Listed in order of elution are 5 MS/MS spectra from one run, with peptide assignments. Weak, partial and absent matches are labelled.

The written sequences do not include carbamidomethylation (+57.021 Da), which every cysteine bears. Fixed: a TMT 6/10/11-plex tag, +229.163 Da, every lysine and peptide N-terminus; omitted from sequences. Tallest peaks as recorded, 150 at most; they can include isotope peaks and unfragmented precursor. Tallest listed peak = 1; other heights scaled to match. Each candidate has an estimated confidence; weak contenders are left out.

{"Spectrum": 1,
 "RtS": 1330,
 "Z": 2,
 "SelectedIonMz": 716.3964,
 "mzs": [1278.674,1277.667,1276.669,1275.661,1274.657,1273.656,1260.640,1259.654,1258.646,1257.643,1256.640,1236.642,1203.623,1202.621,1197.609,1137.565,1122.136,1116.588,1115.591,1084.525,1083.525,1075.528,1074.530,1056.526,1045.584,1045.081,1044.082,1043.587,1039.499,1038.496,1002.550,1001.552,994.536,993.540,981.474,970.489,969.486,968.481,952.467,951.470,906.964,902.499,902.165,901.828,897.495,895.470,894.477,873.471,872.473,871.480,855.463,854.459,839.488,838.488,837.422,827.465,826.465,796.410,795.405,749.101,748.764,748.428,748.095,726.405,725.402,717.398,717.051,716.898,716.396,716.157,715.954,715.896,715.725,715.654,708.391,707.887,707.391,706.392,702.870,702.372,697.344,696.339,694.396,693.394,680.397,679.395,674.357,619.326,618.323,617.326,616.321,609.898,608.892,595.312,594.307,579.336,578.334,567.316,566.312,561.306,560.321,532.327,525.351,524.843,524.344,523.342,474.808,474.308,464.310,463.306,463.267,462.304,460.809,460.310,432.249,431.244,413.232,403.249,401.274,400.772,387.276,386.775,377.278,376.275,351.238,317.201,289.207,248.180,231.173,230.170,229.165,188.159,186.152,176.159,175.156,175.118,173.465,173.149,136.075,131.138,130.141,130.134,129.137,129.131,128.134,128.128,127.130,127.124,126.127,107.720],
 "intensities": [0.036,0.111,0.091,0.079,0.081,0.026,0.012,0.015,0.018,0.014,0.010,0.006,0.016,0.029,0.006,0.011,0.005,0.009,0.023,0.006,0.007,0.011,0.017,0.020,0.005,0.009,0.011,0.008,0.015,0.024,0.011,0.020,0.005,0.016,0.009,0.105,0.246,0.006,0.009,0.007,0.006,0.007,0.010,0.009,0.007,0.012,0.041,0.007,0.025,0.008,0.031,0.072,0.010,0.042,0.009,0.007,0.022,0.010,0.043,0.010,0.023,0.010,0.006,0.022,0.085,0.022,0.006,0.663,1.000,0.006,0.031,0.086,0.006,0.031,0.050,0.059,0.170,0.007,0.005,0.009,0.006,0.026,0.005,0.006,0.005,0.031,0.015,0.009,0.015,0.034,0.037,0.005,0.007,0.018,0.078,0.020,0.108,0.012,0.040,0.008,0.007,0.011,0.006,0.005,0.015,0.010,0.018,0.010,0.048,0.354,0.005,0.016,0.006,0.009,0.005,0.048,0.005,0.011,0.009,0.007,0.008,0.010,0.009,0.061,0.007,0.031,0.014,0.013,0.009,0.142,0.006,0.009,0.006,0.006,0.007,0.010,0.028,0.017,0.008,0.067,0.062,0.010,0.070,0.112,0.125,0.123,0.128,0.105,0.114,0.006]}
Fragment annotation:
- 376.275: y1
- 463.306: y2
- 578.334: y3
- 725.402: y4
- 838.488: y5
- 1001.552: y6
- 1115.591: y7
- 317.201: b1
- 431.244: b2
- 594.307: b3
- 707.391: b4
- 854.459: b5
- 969.486: b6
- 1056.526: b7
- 560.321: y3-H2O
- 561.306: y3-NH3
- 413.232: b2-H2O
- 951.470: b6-H2O
- 952.467: b6-NH3
- 289.207: a1
- 403.249: a2
- 566.312: a3
- 679.395: a4
- 826.465: a5
- 716.396: parent 2+
- 136.075: imm. Y
- 230.170: intact tag
- 126.127: tag reporter
- 127.124: tag reporter
- 127.130: tag reporter
- 128.128: tag reporter
- 128.134: tag reporter
- 129.131: tag reporter
- 129.137: tag reporter
- 130.134: tag reporter
- 130.141: tag reporter
- 131.138: tag reporter
- 231.173: intact tag iso1
- 377.278: y1 iso1
- 432.249: b2 iso1
- 464.310: y2 iso1
- 567.316: a3 iso1
- 579.336: y3 iso1
- 595.312: b3 iso1
- 680.397: a4 iso1
- 708.391: b4 iso1
- 716.898: parent 2+ iso1
- 717.398: parent 2+ iso2
- 726.405: y4 iso1
- 827.465: a5 iso1
- 839.488: y5 iso1
- 855.463: b5 iso1
- 970.489: b6 iso1
- 1002.550: y6 iso1
- 1116.588: y7 iso1
Best hit: SNYLFN(+0.98)SK
Estimated probability: 0.99

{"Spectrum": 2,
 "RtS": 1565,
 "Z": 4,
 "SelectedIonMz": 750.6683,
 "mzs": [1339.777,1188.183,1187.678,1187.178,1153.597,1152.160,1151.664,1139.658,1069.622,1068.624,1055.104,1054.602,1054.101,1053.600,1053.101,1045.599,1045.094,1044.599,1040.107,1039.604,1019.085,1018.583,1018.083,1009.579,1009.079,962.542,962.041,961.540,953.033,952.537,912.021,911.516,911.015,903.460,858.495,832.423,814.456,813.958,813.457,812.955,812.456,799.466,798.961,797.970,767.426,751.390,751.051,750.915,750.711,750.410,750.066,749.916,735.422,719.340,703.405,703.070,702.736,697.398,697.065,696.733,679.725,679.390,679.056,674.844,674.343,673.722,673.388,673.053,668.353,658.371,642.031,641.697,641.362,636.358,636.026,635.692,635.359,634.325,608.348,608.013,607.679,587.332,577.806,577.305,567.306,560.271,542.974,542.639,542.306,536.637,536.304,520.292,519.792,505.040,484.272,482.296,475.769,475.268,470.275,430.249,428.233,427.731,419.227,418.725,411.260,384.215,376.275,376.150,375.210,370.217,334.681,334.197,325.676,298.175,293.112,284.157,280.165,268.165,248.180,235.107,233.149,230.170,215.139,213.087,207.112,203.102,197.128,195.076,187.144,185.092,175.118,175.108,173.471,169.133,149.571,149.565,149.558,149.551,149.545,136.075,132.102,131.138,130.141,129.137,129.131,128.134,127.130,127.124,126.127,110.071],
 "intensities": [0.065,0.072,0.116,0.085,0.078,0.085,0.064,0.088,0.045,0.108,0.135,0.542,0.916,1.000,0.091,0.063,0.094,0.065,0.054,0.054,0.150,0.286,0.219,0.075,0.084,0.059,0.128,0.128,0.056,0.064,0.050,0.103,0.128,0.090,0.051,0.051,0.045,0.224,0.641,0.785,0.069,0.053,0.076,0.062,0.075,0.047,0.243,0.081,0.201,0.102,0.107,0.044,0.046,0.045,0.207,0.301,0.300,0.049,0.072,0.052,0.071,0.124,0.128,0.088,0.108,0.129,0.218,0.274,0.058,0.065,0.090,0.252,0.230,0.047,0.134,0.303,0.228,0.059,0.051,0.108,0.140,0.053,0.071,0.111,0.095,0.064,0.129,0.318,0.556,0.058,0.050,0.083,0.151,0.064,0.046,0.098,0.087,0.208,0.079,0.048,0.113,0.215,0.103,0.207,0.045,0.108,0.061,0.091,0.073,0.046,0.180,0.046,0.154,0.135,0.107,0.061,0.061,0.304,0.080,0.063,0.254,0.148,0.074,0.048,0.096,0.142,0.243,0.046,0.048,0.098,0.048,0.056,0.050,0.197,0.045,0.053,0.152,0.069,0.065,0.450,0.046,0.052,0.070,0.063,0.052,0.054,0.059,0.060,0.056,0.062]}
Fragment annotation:
- 132.102: y1
- 233.149: y2
- 334.197: y3
- 430.249: b2
- 567.306: b3
- 284.157: b3 2+
- 668.353: b4
- 334.681: b4 2+
- 767.426: b5
- 384.215: b5 2+
- 427.731: b6 2+
- 484.272: b7 2+
- 519.792: b8 2+
- 1153.597: b9
- 577.305: b9 2+
- 634.325: b10 2+
- 812.955: b11 2+
- 542.306: b11 3+
- 911.015: b13 2+
- 607.679: b13 3+
- 961.540: b14 2+
- 641.362: b14 3+
- 1018.083: b15 2+
- 679.056: b15 3+
- 1053.600: b16 2+
- 702.736: b16 3+
- 1151.664: b18 2+
- 1187.178: b19 2+
- 215.139: y2-H2O
- 325.676: b4-H2O 2+
- 375.210: b5-H2O 2+
- 418.725: b6-H2O 2+
- 475.268: b7-H2O 2+
- 952.537: b14-H2O 2+
- 1009.079: b15-H2O 2+
- 1044.599: b16-H2O 2+
- 1045.094: b16-NH3 2+
- 169.133: internal PV-CO
- 175.108: internal TT-CO
- 185.092: internal TT-H2O
- 197.128: internal PV
- 203.102: internal TT
- 207.112: internal AY-CO
- 235.107: internal AY
- 268.165: internal APV
- 280.165: internal PVT-H2O
- 293.112: internal YE
- 298.175: internal PVT
- 411.260: internal PVTL
- 482.296: internal PVTLA
- 560.271: internal PVAYE
- 587.332: internal DNK
- 658.371: internal ADNK
- 110.071: imm. H
- 136.075: imm. Y
- 230.170: intact tag
- 126.127: tag reporter
- 127.124: tag reporter
- 127.130: tag reporter
- 128.134: tag reporter
- 129.131: tag reporter
- 129.137: tag reporter
- 130.141: tag reporter
- 131.138: tag reporter
- 419.227: b6-H2O 2+ iso1
- 428.233: b6 2+ iso1
- 475.769: b7-H2O 2+ iso1
- 520.292: b8 2+ iso1
- 542.639: b11 3+ iso1
- 542.974: b11 3+ iso2
- 577.806: b9 2+ iso1
- 608.013: b13 3+ iso1
- 608.348: b13 3+ iso2
- 641.697: b14 3+ iso1
- 642.031: b14 3+ iso2
- 679.390: b15 3+ iso1
- 679.725: b15 3+ iso2
- 703.070: b16 3+ iso1
- 703.405: b16 3+ iso2
- 813.457: b11 2+ iso1
- 813.958: b11 2+ iso2
- 814.456: b11 2+ iso3
- 911.516: b13 2+ iso1
- 912.021: b13 2+ iso2
- 953.033: b14-H2O 2+ iso1
- 962.041: b14 2+ iso1
- 962.542: b14 2+ iso2
- 1009.579: b15-H2O 2+ iso1
- 1018.583: b15 2+ iso1
- 1019.085: b15 2+ iso2
- 1045.599: b16-NH3 2+ iso1
- 1054.101: b16 2+ iso1
- 1054.602: b16 2+ iso2
- 1055.104: b16 2+ iso3
- 1152.160: b18 2+ iso1
- 1187.678: b19 2+ iso1
- 1188.183: b19 2+ iso2
Best hit: EAHTVSIADNKPVTLAPVAYETTI as its M+1 isotope
Estimated probability: 0.99

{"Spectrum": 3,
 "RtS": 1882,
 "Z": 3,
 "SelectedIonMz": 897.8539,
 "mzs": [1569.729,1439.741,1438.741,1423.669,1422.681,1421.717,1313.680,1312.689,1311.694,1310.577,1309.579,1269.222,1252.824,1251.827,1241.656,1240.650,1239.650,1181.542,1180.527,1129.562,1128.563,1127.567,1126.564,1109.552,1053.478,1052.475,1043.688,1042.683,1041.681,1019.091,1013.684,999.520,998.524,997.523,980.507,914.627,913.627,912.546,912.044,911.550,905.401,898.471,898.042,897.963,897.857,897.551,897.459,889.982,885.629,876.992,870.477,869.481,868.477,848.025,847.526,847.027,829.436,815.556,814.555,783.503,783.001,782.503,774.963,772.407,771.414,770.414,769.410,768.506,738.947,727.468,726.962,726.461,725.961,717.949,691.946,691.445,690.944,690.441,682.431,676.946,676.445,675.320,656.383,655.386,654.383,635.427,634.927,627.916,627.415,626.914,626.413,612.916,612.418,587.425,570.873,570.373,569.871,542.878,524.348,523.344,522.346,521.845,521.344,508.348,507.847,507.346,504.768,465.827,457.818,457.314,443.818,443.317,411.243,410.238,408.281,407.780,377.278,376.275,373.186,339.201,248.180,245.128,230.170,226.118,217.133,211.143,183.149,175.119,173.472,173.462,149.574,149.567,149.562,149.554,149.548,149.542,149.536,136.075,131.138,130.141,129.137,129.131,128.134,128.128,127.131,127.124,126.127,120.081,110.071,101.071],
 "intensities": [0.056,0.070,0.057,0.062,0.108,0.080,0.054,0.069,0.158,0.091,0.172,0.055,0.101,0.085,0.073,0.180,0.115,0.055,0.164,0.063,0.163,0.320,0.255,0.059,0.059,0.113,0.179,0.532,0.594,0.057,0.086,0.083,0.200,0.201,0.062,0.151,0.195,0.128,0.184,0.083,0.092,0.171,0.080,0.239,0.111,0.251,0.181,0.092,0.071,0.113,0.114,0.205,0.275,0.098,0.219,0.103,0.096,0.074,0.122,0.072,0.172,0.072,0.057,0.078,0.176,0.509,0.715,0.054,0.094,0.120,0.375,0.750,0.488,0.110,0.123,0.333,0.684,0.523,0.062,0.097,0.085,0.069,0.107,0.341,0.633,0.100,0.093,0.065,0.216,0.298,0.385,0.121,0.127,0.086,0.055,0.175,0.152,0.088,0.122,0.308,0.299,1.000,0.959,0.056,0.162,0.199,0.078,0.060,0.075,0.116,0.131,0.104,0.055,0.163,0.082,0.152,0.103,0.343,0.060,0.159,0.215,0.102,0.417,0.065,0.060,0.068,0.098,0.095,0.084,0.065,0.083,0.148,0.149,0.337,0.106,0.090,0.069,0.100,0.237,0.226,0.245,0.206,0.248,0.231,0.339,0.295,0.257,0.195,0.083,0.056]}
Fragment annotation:
- 376.275: y1
- 523.344: y2
- 654.383: y3
- 769.410: y4
- 868.477: y5
- 997.523: y6
- 1126.564: y7
- 1239.650: y8
- 1438.741: y10
- 587.425: b1
- 814.555: b3
- 407.780: b3 2+
- 913.627: b4
- 457.314: b4 2+
- 1041.681: b5
- 521.344: b5 2+
- 569.871: b6 2+
- 1251.827: b7
- 626.413: b7 2+
- 690.441: b8 2+
- 725.961: b9 2+
- 782.503: b10 2+
- 847.027: b11 2+
- 911.550: b12 2+
- 1421.717: y10-NH3
- 885.629: a4
- 1013.684: a5
- 183.149: internal PI-CO
- 211.143: internal PI
- 226.118: internal QP
- 339.201: internal QPI
- 410.238: internal PIQA
- 101.071: imm. Q
- 120.081: imm. F
- 230.170: intact tag
- 126.127: tag reporter
- 127.124: tag reporter
- 127.131: tag reporter
- 128.128: tag reporter
- 128.134: tag reporter
- 129.131: tag reporter
- 129.137: tag reporter
- 130.141: tag reporter
- 131.138: tag reporter
- 377.278: y1 iso1
- 408.281: b3 2+ iso1
- 411.243: internal PIQA iso1
- 457.818: b4 2+ iso1
- 521.845: b5 2+ iso1
- 522.346: b5 2+ iso2
- 524.348: y2 iso1
- 570.373: b6 2+ iso1
- 570.873: b6 2+ iso2
- 626.914: b7 2+ iso1
- 627.415: b7 2+ iso2
- 627.916: b7 2+ iso3
- 655.386: y3 iso1
- 656.383: y3 iso2
- 690.944: b8 2+ iso1
- 691.445: b8 2+ iso2
- 691.946: b8 2+ iso3
- 726.461: b9 2+ iso1
- 726.962: b9 2+ iso2
- 727.468: b9 2+ iso3
- 770.414: y4 iso1
- 771.414: y4 iso2
- 783.001: b10 2+ iso1
- 783.503: b10 2+ iso2
- 815.556: b3 iso1
- 847.526: b11 2+ iso1
- 848.025: b11 2+ iso2
- 869.481: y5 iso1
- 870.477: y5 iso2
- 912.044: b12 2+ iso1
- 912.546: b12 2+ iso2
- 914.627: b4 iso1
- 998.524: y6 iso1
- 999.520: y6 iso2
- 1042.683: b5 iso1
- 1043.688: b5 iso2
- 1127.567: y7 iso1
- 1128.563: y7 iso2
- 1129.562: y7 iso3
- 1240.650: y8 iso1
- 1241.656: y8 iso2
- 1252.824: b7 iso1
- 1439.741: y10 iso1
Best hit: KLNVQPIQAIEEVN(+0.98)MFK as its M+2 isotope
Estimated probability: 0.90

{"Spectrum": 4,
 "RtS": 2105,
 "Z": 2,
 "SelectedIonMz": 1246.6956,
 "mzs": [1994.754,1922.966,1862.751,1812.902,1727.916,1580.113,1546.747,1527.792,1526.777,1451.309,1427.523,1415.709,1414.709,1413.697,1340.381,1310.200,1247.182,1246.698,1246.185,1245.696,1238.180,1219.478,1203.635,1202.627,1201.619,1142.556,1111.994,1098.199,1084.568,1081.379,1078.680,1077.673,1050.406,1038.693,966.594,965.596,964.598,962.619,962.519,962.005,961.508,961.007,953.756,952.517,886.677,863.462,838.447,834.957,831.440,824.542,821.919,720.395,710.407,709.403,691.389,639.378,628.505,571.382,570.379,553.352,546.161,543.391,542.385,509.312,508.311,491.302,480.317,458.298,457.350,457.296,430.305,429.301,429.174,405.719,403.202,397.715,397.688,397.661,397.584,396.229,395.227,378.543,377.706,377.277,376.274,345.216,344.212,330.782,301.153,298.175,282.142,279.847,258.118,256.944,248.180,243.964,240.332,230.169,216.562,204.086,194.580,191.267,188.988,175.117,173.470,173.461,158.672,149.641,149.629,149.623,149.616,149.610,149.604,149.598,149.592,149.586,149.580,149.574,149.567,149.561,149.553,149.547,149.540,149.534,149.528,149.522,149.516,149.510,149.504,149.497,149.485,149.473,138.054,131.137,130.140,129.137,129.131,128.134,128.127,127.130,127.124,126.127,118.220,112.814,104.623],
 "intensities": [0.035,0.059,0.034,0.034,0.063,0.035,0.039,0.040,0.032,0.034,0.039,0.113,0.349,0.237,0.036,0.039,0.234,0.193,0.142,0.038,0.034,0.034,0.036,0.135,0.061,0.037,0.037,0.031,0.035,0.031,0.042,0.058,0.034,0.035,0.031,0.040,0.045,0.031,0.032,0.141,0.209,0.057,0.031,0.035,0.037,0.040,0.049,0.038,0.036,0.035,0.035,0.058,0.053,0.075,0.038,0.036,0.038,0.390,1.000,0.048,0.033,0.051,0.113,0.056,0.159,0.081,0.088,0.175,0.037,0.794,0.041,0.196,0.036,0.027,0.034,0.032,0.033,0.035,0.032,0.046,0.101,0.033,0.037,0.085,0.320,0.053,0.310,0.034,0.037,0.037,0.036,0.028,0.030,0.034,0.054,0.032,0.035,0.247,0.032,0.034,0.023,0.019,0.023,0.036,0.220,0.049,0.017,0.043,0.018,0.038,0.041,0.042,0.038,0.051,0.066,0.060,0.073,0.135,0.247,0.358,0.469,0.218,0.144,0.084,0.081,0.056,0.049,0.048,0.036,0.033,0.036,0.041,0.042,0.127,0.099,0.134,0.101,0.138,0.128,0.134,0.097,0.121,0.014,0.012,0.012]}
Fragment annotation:
- 376.274: y1
- 491.302: y2
- 709.403: y4
- 838.447: y5
- 1201.619: y8
- 1413.697: y10
- 1526.777: y11
- 961.007: y15 2+
- 344.212: b1
- 457.296: b2
- 570.379: b3
- 964.598: b7
- 1077.673: b8
- 691.389: y4-H2O
- 553.352: b3-NH3
- 429.301: a2
- 542.385: a3
- 1245.696: parent 2+
- 282.142: internal PPS
- 298.175: internal PSL
- 395.227: internal LPPS
- 508.311: internal PPSLI
- 230.169: intact tag
- 126.127: tag reporter
- 127.124: tag reporter
- 127.130: tag reporter
- 128.127: tag reporter
- 128.134: tag reporter
- 129.131: tag reporter
- 129.137: tag reporter
- 130.140: tag reporter
- 131.137: tag reporter
- 345.216: b1 iso1
- 377.277: y1 iso1
- 396.229: internal LPPS iso1
- 430.305: a2 iso1
- 458.298: b2 iso1
- 509.312: internal PPSLI iso1
- 543.391: a3 iso1
- 571.382: b3 iso1
- 710.407: y4 iso1
- 961.508: y15 2+ iso1
- 962.005: y15 2+ iso2
- 965.596: b7 iso1
- 966.594: b7 iso2
- 1078.680: b8 iso1
- 1202.627: y8 iso1
- 1203.635: y8 iso2
- 1414.709: y10 iso1
- 1415.709: y10 iso2
- 1527.792: y11 iso1
Best hit: NLLPPSLIPDSYIEAFDK as its M+2 isotope
Estimated probability: 0.99

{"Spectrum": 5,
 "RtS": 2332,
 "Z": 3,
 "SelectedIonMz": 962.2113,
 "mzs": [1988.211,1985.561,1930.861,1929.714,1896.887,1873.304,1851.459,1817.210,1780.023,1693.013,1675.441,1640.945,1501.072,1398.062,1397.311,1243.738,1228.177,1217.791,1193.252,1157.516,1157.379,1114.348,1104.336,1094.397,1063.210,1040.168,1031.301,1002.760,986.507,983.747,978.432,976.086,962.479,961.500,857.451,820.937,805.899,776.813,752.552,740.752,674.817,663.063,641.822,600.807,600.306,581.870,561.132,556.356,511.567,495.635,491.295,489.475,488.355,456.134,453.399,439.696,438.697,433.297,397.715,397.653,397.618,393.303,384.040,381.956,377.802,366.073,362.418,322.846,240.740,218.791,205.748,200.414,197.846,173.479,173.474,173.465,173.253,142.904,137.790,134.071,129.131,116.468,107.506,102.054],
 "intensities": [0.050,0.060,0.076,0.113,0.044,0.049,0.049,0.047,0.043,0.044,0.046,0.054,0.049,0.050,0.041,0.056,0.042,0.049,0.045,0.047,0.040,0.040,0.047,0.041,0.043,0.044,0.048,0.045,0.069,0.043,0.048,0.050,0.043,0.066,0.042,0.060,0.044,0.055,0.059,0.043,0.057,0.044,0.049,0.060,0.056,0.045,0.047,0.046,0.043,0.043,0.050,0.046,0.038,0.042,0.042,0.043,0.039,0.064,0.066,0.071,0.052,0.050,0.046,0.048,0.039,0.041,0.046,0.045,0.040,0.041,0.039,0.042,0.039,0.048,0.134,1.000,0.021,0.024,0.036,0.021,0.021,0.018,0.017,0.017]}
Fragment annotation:
- 433.297: y2
- 1243.738: y11
- 857.451: b7
- 986.507: b8
- 102.054: imm. E
- 129.131: tag reporter
Best hit: LAAGDEAENVTVQIIGGTVLQAAGK as its M+1 isotope
Estimated probability: 0.55

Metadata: The sample is from Thermochaetoides thermophila. Sample conditions: strain: CGMCC 3.17990; material: mycelium; medium: CCM medium; time: 3 days growth; temperature: 30, 50 and 55 °C mixed in one TMT set; fraction: 9. The peptides come from proteins digested with trypsin. Spectra were recorded on Q Exactive Plus using HCD fragmentation.